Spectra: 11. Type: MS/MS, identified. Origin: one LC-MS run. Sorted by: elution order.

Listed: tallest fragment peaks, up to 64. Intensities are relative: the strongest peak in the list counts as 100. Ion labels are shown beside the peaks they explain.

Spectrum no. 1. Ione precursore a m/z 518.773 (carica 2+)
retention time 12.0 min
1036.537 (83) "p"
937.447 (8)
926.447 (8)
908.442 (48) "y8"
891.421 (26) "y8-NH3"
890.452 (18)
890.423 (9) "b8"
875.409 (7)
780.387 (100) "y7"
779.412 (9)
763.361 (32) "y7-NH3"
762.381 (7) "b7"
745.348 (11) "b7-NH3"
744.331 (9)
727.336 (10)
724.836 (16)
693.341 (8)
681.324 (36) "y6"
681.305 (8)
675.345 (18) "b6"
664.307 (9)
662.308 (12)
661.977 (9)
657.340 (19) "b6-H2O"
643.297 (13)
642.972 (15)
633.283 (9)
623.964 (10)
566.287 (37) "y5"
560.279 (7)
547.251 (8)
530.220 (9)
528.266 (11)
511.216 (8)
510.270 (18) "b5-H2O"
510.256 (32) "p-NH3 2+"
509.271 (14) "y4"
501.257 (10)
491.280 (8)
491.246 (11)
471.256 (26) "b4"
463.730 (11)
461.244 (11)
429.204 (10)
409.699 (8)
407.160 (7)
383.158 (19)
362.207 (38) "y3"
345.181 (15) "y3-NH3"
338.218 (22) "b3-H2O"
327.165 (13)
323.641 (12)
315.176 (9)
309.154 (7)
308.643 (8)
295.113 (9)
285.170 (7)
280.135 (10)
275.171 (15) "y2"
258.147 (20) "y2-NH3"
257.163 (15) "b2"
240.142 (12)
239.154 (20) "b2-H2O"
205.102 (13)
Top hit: KQVDGFSQK (0.99)
Theoretical neutral mass: 1035.5349 Da

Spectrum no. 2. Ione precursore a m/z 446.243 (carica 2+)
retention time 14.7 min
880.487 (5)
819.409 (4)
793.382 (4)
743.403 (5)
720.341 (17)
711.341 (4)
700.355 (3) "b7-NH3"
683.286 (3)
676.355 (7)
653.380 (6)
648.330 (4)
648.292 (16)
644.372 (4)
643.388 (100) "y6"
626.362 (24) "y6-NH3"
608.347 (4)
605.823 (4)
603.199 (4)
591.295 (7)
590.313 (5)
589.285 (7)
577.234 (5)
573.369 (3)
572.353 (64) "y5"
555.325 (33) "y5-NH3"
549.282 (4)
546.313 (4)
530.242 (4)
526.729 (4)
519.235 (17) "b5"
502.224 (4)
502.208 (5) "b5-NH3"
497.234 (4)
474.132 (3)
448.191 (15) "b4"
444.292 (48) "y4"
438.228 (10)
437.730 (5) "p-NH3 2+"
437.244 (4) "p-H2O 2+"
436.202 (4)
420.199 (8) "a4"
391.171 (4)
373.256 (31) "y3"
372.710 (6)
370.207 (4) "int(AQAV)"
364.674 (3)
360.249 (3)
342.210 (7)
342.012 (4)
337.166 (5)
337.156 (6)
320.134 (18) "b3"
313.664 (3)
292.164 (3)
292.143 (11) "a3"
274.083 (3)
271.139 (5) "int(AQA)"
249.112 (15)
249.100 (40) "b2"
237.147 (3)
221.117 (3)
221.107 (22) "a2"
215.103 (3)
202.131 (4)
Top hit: [-17.0265]-QHAQAVVR (0.95)
Theoretical neutral mass: 890.4722 Da

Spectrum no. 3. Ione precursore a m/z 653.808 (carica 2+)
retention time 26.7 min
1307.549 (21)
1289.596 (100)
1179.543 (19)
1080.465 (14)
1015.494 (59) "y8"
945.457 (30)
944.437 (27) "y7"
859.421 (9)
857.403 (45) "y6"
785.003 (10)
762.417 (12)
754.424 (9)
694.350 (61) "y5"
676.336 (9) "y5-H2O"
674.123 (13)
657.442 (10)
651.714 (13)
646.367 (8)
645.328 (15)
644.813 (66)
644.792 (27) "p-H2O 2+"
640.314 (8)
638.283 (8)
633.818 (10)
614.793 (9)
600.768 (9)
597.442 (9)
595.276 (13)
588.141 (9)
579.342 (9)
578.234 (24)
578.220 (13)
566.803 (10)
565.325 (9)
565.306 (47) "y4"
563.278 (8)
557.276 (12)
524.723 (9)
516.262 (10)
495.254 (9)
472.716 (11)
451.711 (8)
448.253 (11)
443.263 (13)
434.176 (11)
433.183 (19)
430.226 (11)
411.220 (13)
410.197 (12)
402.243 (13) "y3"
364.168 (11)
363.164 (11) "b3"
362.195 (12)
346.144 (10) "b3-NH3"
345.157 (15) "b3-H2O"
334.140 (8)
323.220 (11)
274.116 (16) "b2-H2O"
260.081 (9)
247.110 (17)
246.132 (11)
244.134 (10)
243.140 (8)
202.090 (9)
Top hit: QYASYEYVQR (0.99)
Theoretical neutral mass: 1305.5990 Da

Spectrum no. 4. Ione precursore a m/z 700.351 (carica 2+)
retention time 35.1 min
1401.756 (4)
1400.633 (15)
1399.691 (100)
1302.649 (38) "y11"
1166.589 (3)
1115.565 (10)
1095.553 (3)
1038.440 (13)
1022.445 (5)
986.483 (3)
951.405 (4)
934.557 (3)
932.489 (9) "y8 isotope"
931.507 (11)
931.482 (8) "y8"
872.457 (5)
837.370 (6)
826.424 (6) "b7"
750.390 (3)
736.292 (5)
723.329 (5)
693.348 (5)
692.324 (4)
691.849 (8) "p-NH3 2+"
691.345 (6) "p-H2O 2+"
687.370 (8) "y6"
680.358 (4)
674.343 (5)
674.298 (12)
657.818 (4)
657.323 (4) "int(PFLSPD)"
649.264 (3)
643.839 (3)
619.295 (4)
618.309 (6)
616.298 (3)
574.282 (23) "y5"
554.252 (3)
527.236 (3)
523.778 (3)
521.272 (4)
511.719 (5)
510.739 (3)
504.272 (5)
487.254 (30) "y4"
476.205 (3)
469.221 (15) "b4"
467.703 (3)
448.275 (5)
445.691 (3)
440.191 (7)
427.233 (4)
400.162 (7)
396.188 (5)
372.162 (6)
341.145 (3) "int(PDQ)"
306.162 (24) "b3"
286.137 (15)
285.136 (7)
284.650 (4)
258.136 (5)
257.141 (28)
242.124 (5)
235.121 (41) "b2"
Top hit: PHAYPFLSPDQK (0.99)
Theoretical neutral mass: 1398.6932 Da

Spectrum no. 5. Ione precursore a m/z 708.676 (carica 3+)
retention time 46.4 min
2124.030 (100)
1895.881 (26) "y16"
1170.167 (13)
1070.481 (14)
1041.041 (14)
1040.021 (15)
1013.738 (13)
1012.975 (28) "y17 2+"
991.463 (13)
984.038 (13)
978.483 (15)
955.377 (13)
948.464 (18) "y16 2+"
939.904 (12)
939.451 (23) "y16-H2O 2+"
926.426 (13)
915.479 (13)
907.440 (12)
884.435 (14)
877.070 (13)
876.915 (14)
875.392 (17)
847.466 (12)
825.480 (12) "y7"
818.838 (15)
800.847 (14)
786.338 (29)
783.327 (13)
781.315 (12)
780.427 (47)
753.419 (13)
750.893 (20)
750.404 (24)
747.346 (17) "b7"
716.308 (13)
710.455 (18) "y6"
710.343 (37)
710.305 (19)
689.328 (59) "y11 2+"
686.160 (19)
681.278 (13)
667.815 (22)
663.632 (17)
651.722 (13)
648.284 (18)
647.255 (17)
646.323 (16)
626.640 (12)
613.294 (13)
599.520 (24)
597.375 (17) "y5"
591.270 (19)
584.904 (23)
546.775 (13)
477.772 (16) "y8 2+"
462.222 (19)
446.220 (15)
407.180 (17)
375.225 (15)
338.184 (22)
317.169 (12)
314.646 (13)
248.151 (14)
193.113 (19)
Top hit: VEESSSKEMYEDIHSLIK (0.90)
Theoretical neutral mass: 2123.0093 Da

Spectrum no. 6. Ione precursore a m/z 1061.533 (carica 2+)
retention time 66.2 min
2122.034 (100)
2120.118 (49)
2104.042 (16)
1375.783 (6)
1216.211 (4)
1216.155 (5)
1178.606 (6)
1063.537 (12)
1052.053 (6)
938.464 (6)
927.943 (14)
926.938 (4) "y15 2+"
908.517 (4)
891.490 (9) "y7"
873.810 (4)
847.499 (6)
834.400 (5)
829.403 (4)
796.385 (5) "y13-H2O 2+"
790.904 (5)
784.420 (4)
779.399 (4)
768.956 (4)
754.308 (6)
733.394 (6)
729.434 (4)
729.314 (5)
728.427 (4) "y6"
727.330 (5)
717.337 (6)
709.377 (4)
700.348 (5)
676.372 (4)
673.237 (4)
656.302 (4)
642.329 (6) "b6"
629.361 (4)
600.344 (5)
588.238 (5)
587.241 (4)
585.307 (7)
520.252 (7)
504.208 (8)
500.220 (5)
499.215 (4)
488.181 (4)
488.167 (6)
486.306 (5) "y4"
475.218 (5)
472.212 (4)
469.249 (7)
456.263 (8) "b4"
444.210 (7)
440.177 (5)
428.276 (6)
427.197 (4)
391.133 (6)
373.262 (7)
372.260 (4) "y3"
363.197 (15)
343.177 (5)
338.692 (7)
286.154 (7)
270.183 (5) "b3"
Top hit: GIVWGEDTLMEYLENPKK (0.90)
Theoretical neutral mass: 2121.0452 Da

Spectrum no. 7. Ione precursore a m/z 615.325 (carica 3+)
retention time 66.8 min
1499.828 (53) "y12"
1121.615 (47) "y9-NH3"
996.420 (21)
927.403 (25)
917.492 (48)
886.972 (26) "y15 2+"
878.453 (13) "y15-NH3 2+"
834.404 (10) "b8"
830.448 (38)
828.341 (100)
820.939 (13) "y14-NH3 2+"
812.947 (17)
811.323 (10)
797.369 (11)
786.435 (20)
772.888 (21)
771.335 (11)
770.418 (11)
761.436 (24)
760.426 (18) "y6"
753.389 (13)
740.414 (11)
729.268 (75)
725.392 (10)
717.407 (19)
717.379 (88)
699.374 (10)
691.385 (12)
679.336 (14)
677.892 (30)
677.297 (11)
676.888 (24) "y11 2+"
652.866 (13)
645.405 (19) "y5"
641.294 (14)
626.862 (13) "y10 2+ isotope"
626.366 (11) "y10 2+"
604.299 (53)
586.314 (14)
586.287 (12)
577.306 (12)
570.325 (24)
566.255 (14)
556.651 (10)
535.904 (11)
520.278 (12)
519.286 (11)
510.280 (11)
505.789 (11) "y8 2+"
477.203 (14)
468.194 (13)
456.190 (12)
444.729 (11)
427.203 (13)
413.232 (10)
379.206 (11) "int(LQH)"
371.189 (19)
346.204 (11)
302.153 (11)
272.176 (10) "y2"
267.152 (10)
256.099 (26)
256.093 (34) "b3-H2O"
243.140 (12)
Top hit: ADSAFTLQHLDFLIPR (0.99)
Theoretical neutral mass: 1842.9628 Da

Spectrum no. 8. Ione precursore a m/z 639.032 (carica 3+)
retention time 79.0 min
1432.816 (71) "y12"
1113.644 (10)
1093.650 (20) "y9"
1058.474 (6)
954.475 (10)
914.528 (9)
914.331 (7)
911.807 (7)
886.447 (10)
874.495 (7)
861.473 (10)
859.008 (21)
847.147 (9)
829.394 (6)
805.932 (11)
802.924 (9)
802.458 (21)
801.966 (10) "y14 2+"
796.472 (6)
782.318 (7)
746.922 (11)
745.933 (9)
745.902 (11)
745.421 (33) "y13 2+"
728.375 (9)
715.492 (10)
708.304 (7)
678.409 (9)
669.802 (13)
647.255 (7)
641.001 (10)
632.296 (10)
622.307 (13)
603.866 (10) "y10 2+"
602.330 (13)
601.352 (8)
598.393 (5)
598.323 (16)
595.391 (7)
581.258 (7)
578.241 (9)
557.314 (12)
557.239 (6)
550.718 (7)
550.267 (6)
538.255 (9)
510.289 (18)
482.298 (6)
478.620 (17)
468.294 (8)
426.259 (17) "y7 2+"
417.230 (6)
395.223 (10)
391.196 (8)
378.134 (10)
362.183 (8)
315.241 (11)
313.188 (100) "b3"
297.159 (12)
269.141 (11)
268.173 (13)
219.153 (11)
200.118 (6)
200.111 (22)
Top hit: AQLIGPEILEHLLLAER (0.90)
Theoretical neutral mass: 1914.0938 Da

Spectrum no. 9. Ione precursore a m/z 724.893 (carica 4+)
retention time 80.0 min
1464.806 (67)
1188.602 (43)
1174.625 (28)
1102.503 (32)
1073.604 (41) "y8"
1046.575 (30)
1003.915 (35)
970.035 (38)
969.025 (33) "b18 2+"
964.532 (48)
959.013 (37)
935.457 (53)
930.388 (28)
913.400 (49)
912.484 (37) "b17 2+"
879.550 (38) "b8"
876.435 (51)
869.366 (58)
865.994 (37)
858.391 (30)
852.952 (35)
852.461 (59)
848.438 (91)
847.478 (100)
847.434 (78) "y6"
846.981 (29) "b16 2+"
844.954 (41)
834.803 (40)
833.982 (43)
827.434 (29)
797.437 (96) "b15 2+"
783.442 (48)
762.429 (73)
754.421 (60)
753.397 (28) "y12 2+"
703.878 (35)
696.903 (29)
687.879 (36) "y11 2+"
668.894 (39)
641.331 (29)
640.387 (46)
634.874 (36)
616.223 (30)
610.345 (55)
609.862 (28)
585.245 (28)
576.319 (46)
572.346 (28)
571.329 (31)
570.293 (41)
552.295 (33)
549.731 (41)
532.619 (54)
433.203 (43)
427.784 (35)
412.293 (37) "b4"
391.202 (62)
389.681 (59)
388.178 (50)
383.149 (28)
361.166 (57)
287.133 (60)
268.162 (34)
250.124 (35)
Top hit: GLIKEPLKSVDPNMAVMLLNYLYFK (0.90)
Theoretical neutral mass: 2895.5642 Da

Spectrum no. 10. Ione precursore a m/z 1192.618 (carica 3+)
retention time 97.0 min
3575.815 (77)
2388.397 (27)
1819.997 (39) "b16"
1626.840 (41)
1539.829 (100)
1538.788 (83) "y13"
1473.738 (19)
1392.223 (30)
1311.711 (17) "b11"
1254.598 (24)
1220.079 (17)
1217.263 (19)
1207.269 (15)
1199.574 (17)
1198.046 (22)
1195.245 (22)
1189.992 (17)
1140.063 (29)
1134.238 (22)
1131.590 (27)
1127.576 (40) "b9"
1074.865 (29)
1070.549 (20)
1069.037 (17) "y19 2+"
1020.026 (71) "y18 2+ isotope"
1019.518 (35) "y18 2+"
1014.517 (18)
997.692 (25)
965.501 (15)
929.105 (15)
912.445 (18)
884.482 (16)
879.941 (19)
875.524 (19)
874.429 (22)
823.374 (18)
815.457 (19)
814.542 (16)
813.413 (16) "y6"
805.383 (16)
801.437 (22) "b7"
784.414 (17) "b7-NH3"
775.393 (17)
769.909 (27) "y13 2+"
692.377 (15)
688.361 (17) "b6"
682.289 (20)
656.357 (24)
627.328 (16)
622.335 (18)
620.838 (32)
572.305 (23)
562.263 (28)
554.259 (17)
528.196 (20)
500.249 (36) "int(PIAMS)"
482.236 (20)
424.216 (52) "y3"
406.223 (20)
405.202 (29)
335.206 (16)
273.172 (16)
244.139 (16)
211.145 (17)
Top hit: SPVLQYLYYLAQVPIAMSPLSNNSLFLEYNK (0.90)
Theoretical neutral mass: 3574.8422 Da

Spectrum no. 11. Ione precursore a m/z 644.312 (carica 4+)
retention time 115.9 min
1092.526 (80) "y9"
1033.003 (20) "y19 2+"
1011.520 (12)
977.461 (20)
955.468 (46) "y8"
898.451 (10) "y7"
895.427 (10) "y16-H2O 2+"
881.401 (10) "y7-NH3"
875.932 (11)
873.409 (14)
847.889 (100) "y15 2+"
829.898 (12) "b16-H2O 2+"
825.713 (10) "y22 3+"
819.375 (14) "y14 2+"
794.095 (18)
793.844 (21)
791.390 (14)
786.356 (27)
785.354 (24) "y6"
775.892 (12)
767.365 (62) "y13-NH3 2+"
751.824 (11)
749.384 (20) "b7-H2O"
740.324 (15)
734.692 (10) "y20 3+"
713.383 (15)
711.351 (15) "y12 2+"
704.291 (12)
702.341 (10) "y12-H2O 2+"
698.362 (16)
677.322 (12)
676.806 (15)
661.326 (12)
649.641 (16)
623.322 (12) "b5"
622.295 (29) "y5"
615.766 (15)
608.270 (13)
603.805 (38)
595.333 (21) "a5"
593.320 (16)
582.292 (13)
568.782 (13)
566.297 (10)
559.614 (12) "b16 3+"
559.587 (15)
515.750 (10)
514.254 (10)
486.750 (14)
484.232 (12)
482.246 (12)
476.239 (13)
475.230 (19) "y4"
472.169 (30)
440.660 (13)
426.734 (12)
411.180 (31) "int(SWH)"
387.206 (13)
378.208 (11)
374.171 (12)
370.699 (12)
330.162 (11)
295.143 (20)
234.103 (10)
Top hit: VSWHLSGLGSETDIHGLYFEGNR (0.99)
Theoretical neutral mass: 2573.2299 Da

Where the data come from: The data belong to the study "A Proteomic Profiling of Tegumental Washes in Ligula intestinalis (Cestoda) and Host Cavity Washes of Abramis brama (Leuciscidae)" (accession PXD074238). Sample conditions: extract: PBS wash with protease inhibitors. Proteins were subjected to digestion with trypsin. Data were collected on timsTOF Pro.